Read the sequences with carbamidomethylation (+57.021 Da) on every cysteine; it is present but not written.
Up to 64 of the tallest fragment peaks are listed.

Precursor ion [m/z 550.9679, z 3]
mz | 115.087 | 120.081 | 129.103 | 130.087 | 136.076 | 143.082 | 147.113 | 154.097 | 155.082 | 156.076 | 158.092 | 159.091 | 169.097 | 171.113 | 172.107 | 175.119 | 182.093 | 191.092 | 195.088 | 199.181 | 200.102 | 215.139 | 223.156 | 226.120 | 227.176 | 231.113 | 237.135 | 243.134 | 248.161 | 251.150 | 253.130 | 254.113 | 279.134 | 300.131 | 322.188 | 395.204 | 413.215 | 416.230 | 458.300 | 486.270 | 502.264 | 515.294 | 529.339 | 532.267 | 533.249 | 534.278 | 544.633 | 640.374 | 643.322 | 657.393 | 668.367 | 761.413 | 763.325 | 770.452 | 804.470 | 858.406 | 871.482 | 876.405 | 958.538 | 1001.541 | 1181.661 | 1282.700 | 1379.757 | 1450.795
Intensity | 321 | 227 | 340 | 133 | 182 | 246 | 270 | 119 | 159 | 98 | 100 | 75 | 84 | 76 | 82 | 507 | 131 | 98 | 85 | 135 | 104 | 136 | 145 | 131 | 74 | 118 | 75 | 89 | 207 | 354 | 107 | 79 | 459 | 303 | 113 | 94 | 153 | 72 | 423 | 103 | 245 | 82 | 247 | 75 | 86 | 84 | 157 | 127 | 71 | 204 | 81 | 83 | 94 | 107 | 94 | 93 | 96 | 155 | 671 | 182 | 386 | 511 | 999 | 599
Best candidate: QAAPTGPRPQPGFGLR at M+1 (80%)
Neutral mass: 1649.882 Da (M+1 peak)
Fragment annotation: y13 at 1379.76 | y14 at 1450.80 | y12 at 1282.70 | y1 at 175.12 | y11 at 1181.66 | Imm-F at 120.08 | prec-H2O+++ at 544.63 | b2-H2O at 182.09 | b3-H2O at 253.13 | b2 at 200.10 | y1-NH3 at 158.09 | y8 at 871.48 | y15++ at 761.41 | a2 at 172.11 | b3-NH3 at 254.11

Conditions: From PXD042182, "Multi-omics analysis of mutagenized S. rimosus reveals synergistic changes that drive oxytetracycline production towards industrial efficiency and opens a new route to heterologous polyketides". The origin of the sample is Streptomyces rimosus subsp. rimosus. Experimental condition: material: cells. The proteins were cleaved with trypsin. Spectra from Q Exactive HF. Fragment peaks have been charge-reduced to 1+ wherever their charge could be determined.